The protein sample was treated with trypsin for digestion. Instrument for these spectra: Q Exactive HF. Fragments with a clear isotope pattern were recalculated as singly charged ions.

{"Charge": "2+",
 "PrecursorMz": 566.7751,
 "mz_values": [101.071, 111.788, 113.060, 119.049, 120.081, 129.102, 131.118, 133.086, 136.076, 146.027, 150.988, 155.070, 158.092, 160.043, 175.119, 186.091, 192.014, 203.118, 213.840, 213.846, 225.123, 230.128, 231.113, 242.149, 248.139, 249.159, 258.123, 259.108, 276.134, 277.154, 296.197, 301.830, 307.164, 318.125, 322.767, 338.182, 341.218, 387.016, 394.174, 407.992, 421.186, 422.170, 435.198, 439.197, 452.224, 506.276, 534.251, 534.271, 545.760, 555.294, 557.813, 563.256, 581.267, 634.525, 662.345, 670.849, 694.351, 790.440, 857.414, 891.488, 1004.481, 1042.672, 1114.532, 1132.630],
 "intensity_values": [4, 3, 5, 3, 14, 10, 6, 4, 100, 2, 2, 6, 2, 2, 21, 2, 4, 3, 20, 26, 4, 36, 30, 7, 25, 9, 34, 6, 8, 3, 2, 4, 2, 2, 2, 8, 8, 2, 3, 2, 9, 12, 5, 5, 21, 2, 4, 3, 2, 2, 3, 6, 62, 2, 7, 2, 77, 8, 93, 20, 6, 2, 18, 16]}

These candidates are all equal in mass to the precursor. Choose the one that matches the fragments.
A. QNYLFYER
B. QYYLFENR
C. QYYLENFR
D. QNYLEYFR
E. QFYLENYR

Answer E: QFYLENYR. Looking at matched b and y ions, we get 2 for A, 2 for B, 2 for C, 2 for D and 9 for E.

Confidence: 0.99
Explained peaks: y(1) +R = 175.12; y(2) +Y = 338.18; y(3) +N = 452.22; y(4) +E = 581.27; y(5) +L = 694.35; y(6) +Y = 857.41; y(7) +F = 1004.48; b(2) +QF = 276.13; b(3) +Y = 439.20; y(1)-17 = 158.09; y(3)-17 = 435.20; y(4)-18 = 563.26; b(2)-18 = 258.12; b(2)-17 = 259.11; b(3)-18 = 421.19; b(3)-17 = 422.17; b(4)-18 = 534.27; a(1) = 101.07; a(2) = 248.14; internal YL-28 = 249.16; internal YL = 277.15; imm(F) = 120.08; imm(Y) = 136.08